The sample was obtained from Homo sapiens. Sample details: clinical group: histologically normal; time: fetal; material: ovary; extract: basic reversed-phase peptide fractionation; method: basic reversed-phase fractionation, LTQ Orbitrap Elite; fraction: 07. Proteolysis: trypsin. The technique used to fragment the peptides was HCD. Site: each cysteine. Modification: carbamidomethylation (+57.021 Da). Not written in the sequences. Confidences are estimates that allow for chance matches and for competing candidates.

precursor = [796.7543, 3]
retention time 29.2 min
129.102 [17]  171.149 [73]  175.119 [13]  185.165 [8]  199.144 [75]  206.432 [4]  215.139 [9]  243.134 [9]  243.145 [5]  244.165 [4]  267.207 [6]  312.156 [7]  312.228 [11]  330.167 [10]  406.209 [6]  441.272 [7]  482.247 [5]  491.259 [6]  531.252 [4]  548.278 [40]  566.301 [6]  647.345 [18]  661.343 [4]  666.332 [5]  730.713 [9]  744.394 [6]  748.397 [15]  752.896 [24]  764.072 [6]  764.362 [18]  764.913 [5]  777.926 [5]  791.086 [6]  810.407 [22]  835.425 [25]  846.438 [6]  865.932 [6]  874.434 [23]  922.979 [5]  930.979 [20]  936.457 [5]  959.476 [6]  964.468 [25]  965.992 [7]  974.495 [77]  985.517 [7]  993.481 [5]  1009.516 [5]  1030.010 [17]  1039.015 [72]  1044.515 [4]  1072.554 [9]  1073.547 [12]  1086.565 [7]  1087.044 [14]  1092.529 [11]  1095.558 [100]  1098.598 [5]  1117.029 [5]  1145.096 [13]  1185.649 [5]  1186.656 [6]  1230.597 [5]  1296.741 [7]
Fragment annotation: 171.149 -> a2, 175.119 -> y1, 199.144 -> b2, 215.139 -> internal IE-28, 243.134 -> internal IE, 312.156 -> internal IES-18, 312.228 -> b3, 330.167 -> internal IES, 441.272 -> b4, 491.259 -> y5, 531.252 -> y6-17, 548.278 -> y6, 647.345 -> y7, 666.332 -> y13-17^2, 730.713 -> y20^3, 748.397 -> y8, 752.896 -> y14^2, 791.086 -> p-17^3, 810.407 -> y15^2, 835.425 -> y9, 865.932 -> y16-17^2, 874.434 -> y16^2, 930.979 -> y17^2, 964.468 -> y10, 974.495 -> y18^2, 1030.010 -> y19-18^2, 1039.015 -> y19^2, 1087.044 -> y20-17^2, 1092.529 -> y11, 1095.558 -> y20^2, 1145.096 -> y21^2
Likeliest peptide: VVIESLQDRQKQESTVGGGTTR, almost certain, 99%
Mods: none | Monoisotopic mass: 2387.2405 Da | Mass error: +0.3 ppm | Matched intensity: 78% | Bond coverage: 16 of 21 | Protein: Collagen alpha-1(XIV) chain (COL14A1, Q05707) | Protein positions: 950-971 | Protein's organism: Homo sapiens